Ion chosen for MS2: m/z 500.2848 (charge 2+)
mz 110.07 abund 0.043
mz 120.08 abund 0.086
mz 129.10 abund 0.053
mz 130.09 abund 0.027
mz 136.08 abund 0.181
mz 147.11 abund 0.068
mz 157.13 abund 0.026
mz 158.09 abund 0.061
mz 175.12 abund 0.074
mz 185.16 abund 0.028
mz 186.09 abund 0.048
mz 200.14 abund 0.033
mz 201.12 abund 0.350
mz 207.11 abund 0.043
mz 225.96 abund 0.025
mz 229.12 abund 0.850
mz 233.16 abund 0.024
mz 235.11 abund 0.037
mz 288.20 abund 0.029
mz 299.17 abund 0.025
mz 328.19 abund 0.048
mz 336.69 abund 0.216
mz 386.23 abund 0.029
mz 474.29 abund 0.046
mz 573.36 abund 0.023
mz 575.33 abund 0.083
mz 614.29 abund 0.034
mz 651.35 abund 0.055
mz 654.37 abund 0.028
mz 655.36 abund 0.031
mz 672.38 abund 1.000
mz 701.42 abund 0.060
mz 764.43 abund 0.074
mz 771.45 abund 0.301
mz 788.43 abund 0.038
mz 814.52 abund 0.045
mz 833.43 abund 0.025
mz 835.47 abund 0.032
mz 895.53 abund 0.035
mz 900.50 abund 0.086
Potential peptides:
* VEVPTWLR: 99%
Modified residues: none
Calculated mass: 998.5549 Da
Bond coverage: 7 of 7
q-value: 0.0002
Order not shown by the fragments: none
Interpreted peaks: y1+ = 175.12; y2+ = 288.20; y3+ = 474.29; y4+ = 575.33; y5+ = 672.38; y5++ = 336.69; y6+ = 771.45; y6++ = 386.23; y7+ = 900.50; b2+ = 229.12; b3+ = 328.19; y1-NH3+ = 158.09; y5-H2O+ = 654.37; y5-NH3+ = 655.36; a2+ = 201.12

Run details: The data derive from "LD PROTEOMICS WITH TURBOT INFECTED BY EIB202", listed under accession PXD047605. organism=Scophthalmus maximus. Conditions of this sample: material: liver lipid droplets; time: 48 hours post-injection; treatment: PBS injection (control). Protease used: trypsin. Recorded with HCD fragmentation (instrument: Q Exactive HF).